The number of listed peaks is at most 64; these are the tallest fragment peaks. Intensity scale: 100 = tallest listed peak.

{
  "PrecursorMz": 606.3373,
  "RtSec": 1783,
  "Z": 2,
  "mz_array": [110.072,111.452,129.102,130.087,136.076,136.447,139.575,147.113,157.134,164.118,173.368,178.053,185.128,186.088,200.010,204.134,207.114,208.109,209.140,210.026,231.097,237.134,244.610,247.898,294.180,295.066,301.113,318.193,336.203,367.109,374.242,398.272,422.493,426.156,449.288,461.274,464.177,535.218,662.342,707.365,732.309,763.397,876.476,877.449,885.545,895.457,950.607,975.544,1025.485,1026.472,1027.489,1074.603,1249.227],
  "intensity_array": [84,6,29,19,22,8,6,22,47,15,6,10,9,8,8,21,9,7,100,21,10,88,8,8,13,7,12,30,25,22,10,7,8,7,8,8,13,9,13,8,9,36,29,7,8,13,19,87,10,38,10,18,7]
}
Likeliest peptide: HVVITGGSSGIGK
Reliability: probable
PTMs: none
Molecular formula: C52H90N16O17
Calculated mass: 1210.6670 Da
Intensity explained: 61%
Bond coverage: 10 of 12
Neutral mass: 1210.660 Da
Order taken from the database: G6-S8
Ion assignments: [(147.113, "y1"), (204.134, "y2"), (374.242, "y4"), (461.274, "y5"), (662.342, "y8"), (763.397, "y9"), (876.476, "y10"), (975.544, "y11"), (1074.603, "y12"), (237.134, "b2"), (336.203, "b3"), (449.288, "b4"), (895.457, "b10"), (129.102, "y1-H2O"), (130.087, "y1-NH3"), (318.193, "b3-H2O"), (877.449, "b10-H2O"), (209.140, "a2"), (110.072, "imm. H")]

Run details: Protease for the digest: trypsin. Tandem mass spectra were obtained on Q Exactive by means of HCD fragmentation.